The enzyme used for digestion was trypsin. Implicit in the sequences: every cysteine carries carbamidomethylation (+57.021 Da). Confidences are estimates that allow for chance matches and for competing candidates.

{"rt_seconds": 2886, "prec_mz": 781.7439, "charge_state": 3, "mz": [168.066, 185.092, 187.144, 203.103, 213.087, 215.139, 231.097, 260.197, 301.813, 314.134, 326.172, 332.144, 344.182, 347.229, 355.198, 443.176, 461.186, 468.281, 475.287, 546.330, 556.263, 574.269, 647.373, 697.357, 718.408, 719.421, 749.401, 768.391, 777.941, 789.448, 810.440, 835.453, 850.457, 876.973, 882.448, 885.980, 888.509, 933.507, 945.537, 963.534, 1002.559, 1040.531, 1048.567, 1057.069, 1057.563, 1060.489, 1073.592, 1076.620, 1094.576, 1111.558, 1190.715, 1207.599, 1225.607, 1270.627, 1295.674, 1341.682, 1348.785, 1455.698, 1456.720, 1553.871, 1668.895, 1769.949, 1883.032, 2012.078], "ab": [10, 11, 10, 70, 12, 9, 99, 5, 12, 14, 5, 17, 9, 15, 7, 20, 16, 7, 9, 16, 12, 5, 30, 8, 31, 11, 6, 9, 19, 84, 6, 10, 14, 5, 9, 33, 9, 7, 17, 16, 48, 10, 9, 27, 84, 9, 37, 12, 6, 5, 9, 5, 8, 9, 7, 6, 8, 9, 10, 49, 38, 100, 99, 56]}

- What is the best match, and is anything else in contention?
  TETELTDGRGPIAGGVAATAQSLK (very strong, 99%)

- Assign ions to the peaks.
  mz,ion
203.103,a2
213.087,b2-H2O
231.097,b2
260.197,y2
314.134,b3-H2O
326.172,int(TEL-H2O)
332.144,b3
344.182,int(TEL)
347.229,y3
443.176,b4-H2O
461.186,b4
475.287,y4
546.330,y5
556.263,b5-H2O
574.269,b5
647.373,y6
718.408,y7
789.448,y8
876.973,y19-NH3++
888.509,y9
933.507,y20-NH3++
945.537,y10
1002.559,y11
1057.069,y22++
1060.489,b10
1073.592,y12
1270.627,b12
1455.698,b15
1553.871,y17
1668.895,y18
1769.949,y19
1883.032,y20
2012.078,y21
Another precursor seems to contribute: TLGTLIITNGQFRK (2+), giving b2 215.139, y6 749.401, y7 850.457, y8 963.534, y9 1076.620